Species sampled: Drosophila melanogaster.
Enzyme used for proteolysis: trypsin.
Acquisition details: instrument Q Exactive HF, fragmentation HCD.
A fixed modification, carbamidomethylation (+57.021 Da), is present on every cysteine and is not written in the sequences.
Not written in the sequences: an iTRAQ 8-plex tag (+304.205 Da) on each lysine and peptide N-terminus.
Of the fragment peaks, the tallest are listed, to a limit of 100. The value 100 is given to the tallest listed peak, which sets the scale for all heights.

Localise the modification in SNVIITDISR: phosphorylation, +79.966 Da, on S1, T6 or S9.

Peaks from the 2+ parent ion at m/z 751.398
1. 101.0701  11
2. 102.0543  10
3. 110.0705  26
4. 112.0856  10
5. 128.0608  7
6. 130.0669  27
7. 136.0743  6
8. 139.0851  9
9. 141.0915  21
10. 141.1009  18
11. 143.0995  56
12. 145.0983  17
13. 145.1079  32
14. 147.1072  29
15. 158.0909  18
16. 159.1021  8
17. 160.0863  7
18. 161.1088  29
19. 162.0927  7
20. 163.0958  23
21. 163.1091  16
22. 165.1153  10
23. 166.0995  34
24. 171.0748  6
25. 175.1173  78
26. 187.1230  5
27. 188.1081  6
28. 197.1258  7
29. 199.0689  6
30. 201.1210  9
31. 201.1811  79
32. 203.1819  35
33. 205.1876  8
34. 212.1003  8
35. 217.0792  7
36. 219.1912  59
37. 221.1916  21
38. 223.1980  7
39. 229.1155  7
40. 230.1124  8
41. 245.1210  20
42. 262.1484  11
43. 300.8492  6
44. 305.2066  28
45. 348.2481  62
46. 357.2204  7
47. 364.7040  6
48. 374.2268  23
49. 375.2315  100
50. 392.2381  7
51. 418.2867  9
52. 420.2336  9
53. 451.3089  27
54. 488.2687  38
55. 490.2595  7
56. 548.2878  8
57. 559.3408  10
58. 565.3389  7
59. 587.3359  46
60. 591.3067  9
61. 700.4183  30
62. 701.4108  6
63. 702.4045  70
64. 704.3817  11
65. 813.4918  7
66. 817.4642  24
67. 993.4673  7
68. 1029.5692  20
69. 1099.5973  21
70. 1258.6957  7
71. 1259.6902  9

The answer is S1, corresponding to S[+79.9663]NVIITDISR. y(5) at 591.3067, y(6) at 704.3817 and y(7) at 817.4642 can be matched with the modification on S1, but not with it on T6. For y(3) at 375.2315, y(6) at 704.3817 and y(7) at 817.4642, S1 gives a match and placement on S9 gives none.

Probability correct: 99%
Ions assigned:
y(1) 175.1173
y(2) 262.1484
y(3) 375.2315
y(4) 490.2595
y(5) 591.3067
y(6) 704.3817
y(7) 817.4642
y(1)-NH3 158.0909
y(2)-NH3 245.1210
y(3)-H2O 357.2204
b(2)-H3PO4 488.2687
b(3)-H3PO4 587.3359
b(4)-H3PO4 700.4183
b(5)-H3PO4 813.4918
b(7)-H3PO4 1029.5692
prec-H3PO4++ 702.4045
immonium R-NH3 112.0856